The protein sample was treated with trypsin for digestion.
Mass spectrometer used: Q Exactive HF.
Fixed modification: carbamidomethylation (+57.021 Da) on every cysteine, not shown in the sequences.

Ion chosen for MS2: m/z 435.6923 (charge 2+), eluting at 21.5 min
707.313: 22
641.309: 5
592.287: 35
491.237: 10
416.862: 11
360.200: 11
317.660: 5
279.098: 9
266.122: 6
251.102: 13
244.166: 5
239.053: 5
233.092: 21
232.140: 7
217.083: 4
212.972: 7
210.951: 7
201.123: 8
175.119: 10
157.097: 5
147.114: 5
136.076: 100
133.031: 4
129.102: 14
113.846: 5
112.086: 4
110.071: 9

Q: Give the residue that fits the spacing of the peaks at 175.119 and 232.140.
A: It works out to 57.021, which fits glycine (G) (residue mass 57.021).

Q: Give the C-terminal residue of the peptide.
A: Arginine, symbol R.

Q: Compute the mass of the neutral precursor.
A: The m/z less the proton mass (1.00728), all multiplied by 2, is 869.370 Da.

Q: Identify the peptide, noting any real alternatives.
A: YDTMQGR
Assignment confidence: very strong, 99%

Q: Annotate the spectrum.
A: 112.086 is imm(R-NH3); 136.076 is imm(Y); 175.119 is y1; 217.083 is DT internal; 232.140 is y2; 251.102 is a2; 279.098 is b2; 360.200 is y3; 491.237 is y4; 592.287 is y5; 707.313 is y6

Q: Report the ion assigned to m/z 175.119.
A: The ion at m/z 175.119 is y1, corresponding to the last residue (R), charge 1+.